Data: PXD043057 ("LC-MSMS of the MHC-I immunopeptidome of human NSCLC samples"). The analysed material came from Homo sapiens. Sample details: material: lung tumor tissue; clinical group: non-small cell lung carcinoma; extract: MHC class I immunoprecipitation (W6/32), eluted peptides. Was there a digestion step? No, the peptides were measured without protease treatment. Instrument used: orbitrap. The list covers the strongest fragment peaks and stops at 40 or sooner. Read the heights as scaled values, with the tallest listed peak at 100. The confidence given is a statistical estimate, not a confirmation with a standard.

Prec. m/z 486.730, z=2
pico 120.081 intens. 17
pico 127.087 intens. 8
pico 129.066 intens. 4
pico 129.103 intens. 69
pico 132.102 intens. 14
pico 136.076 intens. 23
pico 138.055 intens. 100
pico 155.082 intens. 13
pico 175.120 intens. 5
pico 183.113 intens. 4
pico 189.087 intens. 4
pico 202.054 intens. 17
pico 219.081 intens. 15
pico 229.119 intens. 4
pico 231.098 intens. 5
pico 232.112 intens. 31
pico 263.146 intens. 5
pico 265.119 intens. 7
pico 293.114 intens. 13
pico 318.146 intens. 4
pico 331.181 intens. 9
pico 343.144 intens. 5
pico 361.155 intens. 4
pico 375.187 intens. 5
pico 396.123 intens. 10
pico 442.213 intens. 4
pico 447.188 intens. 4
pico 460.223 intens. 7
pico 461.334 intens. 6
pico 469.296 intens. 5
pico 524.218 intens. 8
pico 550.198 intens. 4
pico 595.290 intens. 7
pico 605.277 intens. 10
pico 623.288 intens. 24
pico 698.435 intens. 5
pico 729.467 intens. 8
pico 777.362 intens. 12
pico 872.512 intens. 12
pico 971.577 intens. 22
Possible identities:
1. AGMTVSMYL 80%
2. anything else 20%
Measured neutral mass: 971.445 Da
Annotated peaks: a3 = 232.11, immonium Y = 136.08, y1 = 132.10, b5 = 460.22, b4-18 = 343.14, b4 = 361.16, b5-18 = 442.21, b2 = 129.07